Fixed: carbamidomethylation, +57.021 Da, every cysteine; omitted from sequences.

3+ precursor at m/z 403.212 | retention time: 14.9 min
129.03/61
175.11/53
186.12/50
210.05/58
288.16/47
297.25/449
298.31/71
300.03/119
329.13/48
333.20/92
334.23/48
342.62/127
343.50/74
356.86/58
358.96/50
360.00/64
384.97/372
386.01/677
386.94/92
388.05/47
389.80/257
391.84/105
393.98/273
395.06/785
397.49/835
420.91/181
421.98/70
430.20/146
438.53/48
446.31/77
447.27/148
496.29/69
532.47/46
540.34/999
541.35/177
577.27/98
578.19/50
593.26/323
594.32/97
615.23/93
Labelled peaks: 175.11 y1 +R | 333.20 y3 +SA | 496.29 y4 +Y | 593.26 y5 +P | 297.25 y5²⁺ | 389.80 y7²⁺ +GK | 447.27 y8²⁺ +D | 540.34 y9²⁺ +W | 430.20 b3 +KWD | 615.23 b5 +GK | 356.86 b6²⁺ +P | 397.49 parent-H2O³⁺ | 594.32 y5 isotope
Proposed sequence: KWDGKPYSAR
P(correct): 0.99
Other candidates: none
PTMs: none
Explained intensity: 48%
Bond coverage: 7 of 9
Protein: fructose-bisphosphatase (CHLRE_12g510650v5, A8IKQ0)

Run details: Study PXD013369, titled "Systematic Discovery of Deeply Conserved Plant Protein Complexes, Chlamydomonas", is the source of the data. Taxon: Chlamydomonas reinhardtii. Recorded for this sample: run type: fraction series; material: whole cells; fraction: 50. The proteins were cleaved with trypsin. Method used for fragmentation: CID. Fragment masses are of low resolution, good to about 0.5 m/z.